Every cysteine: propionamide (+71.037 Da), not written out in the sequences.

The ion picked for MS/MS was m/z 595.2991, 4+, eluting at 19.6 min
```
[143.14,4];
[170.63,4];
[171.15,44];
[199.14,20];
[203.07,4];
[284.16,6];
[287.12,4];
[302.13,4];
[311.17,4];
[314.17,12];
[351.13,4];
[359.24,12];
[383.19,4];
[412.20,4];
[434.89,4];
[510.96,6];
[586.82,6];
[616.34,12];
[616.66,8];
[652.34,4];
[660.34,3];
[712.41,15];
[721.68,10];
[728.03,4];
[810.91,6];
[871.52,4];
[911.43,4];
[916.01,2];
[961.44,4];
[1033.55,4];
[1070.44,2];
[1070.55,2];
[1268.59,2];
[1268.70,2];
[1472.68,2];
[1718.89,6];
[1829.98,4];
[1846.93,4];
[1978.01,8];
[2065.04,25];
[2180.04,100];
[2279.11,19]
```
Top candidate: VVDSMQSTLDSEVRSRNDALR
Probability correct: 0.90
Chemical formula: C95H164N32O37S | Theoretical neutral mass: 2377.1656 Da | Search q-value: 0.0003 | Neutral mass: 2377.167 Da
Fragment assignments: y19 (2180.04), a2 (171.15), y18 (2065.04), b2 (199.14), y20 (2279.11), y3 (359.24), b3 (314.17), y17 (1978.01), y15 (1718.89), int VDS (302.13), b4-H2O (383.19), y16 (1846.93)

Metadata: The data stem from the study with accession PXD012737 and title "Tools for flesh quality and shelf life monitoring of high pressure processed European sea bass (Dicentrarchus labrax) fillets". The sample was taken from Dicentrarchus labrax. Proteins were proteolysed with trypsin. Measurements were performed with TripleTOF 5600 as the instrument.